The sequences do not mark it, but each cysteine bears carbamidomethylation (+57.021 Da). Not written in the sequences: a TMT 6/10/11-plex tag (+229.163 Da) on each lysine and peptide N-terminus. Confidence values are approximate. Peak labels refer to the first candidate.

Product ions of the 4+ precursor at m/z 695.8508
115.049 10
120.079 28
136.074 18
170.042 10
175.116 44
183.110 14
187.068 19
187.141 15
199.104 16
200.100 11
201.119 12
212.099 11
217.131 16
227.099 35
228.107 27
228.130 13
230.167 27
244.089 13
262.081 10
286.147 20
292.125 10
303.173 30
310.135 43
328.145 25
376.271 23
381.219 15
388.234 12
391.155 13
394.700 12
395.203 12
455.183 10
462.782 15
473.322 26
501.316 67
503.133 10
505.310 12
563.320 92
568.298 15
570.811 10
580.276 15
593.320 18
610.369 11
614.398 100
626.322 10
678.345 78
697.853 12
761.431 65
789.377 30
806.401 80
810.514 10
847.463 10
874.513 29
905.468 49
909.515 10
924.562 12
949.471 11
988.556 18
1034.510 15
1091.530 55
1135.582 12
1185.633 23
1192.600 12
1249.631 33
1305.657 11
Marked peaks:
614.40 b4
563.32 y4
806.40 y6
678.35 y5
501.32 b3
761.43 b5
1091.53 y9
905.47 y7
175.12 y1
310.14 int. PET-H2O
227.10 int. PE
1249.63 b10
789.38 y6-NH3
303.17 y2
874.51 b6
120.08 Imm-F
230.17 whole tag
473.32 a3
328.15 int. PET
1185.63 b10-CH4SO
286.15 y2-NH3
187.07 int. GE
988.56 b7
199.10 int. PE-CO
1034.51 y8
391.16 int. QDF
244.09 int. QD
228.13 int. LN
1192.60 b9
924.56 b7-CH4SO
395.20 y6-H2O++ isotope
394.70 y6-H2O++
388.23 b2
1135.58 b8
212.10 int. GGP
1305.66 y11
262.08 int. NM(ox)
810.51 b6-CH4SO
115.05 int. GG
Top candidate: TGILM(ox)LNM(ox)GGPETLGEVQDFLQR, 99%
Mods: oxidation on M5 and oxidation on M8
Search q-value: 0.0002
Protein: Ferrochelatase, mitochondrial (Fech, P22315)
Organism: Mus musculus
Measured neutral mass: 2779.374 Da
Residues the ladder does not order: T1-G2, P11-E12, T13-L14, F20-L21

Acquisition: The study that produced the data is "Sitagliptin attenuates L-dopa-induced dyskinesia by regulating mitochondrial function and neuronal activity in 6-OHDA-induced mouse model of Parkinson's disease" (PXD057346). Sampled organism(s): Mus musculus. The sample was digested using trypsin. Acquisition details: instrument Orbitrap Exploris 240, fragmentation HCD.